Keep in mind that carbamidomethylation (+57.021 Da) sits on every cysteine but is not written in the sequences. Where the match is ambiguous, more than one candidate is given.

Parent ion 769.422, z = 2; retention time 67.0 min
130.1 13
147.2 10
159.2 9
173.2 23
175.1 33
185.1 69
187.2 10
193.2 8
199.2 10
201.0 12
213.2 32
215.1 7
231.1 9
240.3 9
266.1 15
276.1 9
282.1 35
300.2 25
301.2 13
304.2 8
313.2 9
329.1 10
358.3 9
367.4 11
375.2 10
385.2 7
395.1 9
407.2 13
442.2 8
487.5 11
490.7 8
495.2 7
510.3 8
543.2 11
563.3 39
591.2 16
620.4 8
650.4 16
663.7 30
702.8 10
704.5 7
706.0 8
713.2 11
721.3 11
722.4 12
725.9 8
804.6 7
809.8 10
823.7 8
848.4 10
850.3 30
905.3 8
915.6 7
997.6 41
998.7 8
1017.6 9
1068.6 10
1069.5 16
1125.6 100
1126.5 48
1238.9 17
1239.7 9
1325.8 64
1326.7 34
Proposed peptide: IVSIGAFEAFKAER
Assignment confidence: almost certain, 99%
Mods: none
Calculated mass: 1536.8300 Da
Matched intensity: 58%
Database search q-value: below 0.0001
Observed mass: 1536.829 Da
Residues the ladder does not order: I1-V2, F10-K11
Interpreted peaks: 175.1: y1+; 304.2: y2+; 375.2: y3+; 650.4: y5+; 721.3: y6+; 850.3: y7+; 997.6: y8+; 1068.6: y9+; 1125.6: y10+; 563.3: y10++; 1325.8: y12+; 663.7: y12++; 213.2: b2+; 300.2: b3+; 358.3: y3-NH3+; 1017.6: b10-H2O+; 185.1: a2+; 385.2: a4+; 442.2: a5+; 998.7: y8+ isotope; 1126.5: y10+ isotope; 1326.7: y12+ isotope

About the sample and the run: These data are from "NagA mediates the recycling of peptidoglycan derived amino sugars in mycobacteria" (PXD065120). The sample material stems from Mycolicibacterium smegmatis. The sample: material: whole cells; medium: Middlebrook 7H9; time: mid-exponential phase (OD600 0.8); genotype: wild type. The enzyme used for digestion was trypsin. Instrument used: Orbitrap Fusion. Fragment m/z values are accurate only to about 0.5.